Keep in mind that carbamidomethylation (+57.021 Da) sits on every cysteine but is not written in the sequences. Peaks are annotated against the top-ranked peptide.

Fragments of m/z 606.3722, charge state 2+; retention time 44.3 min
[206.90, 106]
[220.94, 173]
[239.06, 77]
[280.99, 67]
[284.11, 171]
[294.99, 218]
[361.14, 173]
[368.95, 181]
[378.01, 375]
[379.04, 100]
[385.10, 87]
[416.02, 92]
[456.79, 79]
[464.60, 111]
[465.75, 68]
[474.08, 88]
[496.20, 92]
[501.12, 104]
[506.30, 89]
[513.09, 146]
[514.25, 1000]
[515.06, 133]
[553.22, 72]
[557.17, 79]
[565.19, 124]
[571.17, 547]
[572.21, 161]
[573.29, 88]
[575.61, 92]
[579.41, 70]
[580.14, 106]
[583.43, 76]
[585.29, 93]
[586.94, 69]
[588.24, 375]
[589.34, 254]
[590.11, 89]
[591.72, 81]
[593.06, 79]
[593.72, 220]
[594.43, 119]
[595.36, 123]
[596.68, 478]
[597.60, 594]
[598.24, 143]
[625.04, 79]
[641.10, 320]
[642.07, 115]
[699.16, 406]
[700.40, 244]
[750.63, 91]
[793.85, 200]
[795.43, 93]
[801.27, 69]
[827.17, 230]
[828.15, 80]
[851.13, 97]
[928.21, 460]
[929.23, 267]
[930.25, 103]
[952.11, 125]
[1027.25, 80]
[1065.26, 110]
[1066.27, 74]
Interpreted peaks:
* 361.14 = y3
* 474.08 = y4
* 571.17 = y5
* 699.16 = y6
* 827.17 = y7
* 928.21 = y8
* 464.60 = y8++
* 1027.25 = y9
* 514.25 = y9++
* 284.11 = b3
* 385.10 = b4
* 513.09 = b5
* 641.10 = b6
* 851.13 = b8
* 1065.26 = b10
* 553.22 = y5-H2O
* 597.60 = precursor-H2O++
* 572.21 = y5 isotope
* 642.07 = b6 isotope
* 828.15 = y7 isotope
* 929.23 = y8 isotope
* 1066.27 = b10 isotope
Plausible peptides:
#1 ALVTQQPLTLK	0.99
Elemental formula: C55H98N14O16
Mass error: +1.1 ppm
Matched intensity: 49%
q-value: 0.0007
Order not fixed by the main ion series: A1-L2, T9-L10

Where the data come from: Protease: trypsin. The fragments were produced by CID. Expect fragment mass errors of up to 0.5 m/z.